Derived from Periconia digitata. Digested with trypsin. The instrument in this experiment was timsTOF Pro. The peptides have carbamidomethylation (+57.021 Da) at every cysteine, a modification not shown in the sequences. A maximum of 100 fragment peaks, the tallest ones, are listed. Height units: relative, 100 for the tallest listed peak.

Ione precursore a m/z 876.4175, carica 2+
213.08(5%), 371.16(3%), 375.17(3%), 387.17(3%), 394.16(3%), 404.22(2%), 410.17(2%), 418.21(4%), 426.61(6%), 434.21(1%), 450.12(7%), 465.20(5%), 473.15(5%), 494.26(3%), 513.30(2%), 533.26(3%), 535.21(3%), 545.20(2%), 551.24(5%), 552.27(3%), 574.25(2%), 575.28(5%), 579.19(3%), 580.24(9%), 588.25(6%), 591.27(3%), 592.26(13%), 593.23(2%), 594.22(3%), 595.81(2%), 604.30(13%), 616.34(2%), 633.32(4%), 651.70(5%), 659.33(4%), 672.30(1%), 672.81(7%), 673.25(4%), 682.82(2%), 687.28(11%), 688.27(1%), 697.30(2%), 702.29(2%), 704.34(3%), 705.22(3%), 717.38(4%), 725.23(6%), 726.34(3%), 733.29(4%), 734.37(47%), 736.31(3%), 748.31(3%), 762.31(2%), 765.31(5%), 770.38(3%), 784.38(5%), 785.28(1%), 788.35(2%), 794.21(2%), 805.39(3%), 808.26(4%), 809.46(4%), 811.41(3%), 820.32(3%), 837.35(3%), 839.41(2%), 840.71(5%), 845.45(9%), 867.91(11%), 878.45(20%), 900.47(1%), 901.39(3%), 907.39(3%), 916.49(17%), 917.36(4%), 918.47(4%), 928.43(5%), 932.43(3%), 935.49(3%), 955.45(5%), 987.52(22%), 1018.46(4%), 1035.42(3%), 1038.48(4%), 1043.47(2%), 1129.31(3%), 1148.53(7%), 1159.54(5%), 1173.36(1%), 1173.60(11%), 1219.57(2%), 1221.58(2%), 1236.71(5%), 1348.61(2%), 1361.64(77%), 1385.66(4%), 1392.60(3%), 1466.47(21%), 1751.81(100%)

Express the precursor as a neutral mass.
1750.820 Da [(m/z − 1.00728) × 2].

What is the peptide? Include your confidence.
YTNAEWAAQIAETQR
Probability correct: 0.99

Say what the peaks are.
404.22 y3, 494.26 y9^2, 533.26 y4, 604.30 y5, 717.38 y6, 765.31 b6, 845.45 y7, 867.91 prec-NH3^2, 907.39 b8, 916.49 y8, 987.52 y9, 1148.53 b10, 1173.60 y10, 1219.57 b11, 1348.61 b12, 1751.81 prec